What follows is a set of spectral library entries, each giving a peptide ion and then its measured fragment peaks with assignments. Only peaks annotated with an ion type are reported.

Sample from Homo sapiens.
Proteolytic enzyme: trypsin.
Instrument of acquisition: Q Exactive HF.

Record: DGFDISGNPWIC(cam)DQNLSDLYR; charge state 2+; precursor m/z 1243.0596
173.129 : 9 internal-IS-CO;
175.119 : 20 y1;
201.124 : 25 internal-IS;
263.103 : 10 internal-FD;
320.124 : 15 b3;
398.184 : 10 internal-NPW;
435.150 : 40 b4;
451.265 : 16 y3;
520.241 : 13 a5;
548.241 : 8 b5;
653.319 : 24 y5;
789.311 : 13 b8-NH3;
880.442 : 14 y7;
991.487 : 11 y8-NH3;
1008.511 : 18 y8;
1123.530 : 15 y9;
1283.568 : 97 y10;
1396.643 : 35 y11;
1679.780 : 100 y13;
1937.864 : 25 y16
Estimated confidence: confident